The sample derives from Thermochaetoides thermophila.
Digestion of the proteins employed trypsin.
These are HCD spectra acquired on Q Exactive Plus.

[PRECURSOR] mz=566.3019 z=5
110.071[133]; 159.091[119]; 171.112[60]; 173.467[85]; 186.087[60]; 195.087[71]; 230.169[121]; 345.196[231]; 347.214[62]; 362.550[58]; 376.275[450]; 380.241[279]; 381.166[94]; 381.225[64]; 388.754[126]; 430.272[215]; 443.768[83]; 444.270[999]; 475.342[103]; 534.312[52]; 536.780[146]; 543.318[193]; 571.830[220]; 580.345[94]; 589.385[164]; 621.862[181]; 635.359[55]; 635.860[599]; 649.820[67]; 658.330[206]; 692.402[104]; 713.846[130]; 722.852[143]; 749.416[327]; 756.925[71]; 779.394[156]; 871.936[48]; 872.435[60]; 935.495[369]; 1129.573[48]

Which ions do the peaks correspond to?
[(376.28, "y1"), (475.34, "y2"), (589.39, "y3"), (749.42, "y4"), (935.50, "y5"), (536.78, "y6 2+"), (1129.57, "y7"), (658.33, "y8 2+"), (722.85, "y9 2+"), (779.39, "y10 2+"), (871.94, "y12 2+"), (345.20, "b1"), (380.24, "b3 2+"), (444.27, "b4 2+"), (543.32, "b6 2+"), (571.83, "b7 2+"), (635.86, "b8 2+"), (692.40, "b9 2+"), (756.93, "b10 2+"), (649.82, "y8-NH3 2+"), (713.85, "y9-H2O 2+"), (534.31, "b6-H2O 2+"), (186.09, "int(GQ)"), (195.09, "int(GH)"), (381.17, "int(WGH)"), (110.07, "immonium H"), (159.09, "immonium W"), (230.17, "tag ion"), (872.44, "y12 2+ 13C")]

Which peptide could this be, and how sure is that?
1. [+229.1629]-N[+0.9840]GK[+229.1629]QPTGQLEWGHWC[+57.0215]NVK[+229.1629], probability 99%

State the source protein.
Glucanase (CTHT_0050750, G0SD43, Chaetomium thermophilum), residues 384 to 401.